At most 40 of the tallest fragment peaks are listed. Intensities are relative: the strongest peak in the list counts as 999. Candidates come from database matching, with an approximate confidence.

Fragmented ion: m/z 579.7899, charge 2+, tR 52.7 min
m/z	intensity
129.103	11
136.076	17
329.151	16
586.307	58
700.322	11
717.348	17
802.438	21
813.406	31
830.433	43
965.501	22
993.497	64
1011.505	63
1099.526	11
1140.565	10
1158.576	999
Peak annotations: y2 +YF at 329.151 | b5 at 586.307 | b6 +M at 717.348 | b7 +L at 830.433 | b8 +Y at 993.497 | b6-NH3 at 700.322 | b7-NH3 at 813.406 | a7 at 802.438 | a8 at 965.501 | p at 1158.576 | Y immonium at 136.076
First choice: RRASDMLYF
Certainty: high
Other possibilities: none in contention
Mods: none
Molecular formula: C51H79N15O14S
Calculated mass: 1157.5652 Da
Intensity explained: 93%
Cleavages seen: 4 of 8
From protein: Huntingtin-interacting protein 1-related protein (HIP1R, O75146)
Position in protein: 265-273
Organism: Homo sapiens

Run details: Species: Homo sapiens. The sample: strain: ECN90 beta-cell line; material: pancreatic beta cells; treatment: interferon-alpha; fraction: odd HPLC fractions pool. Proteolytic digestion was not part of the sample preparation. Spectrometer: Q Exactive HF.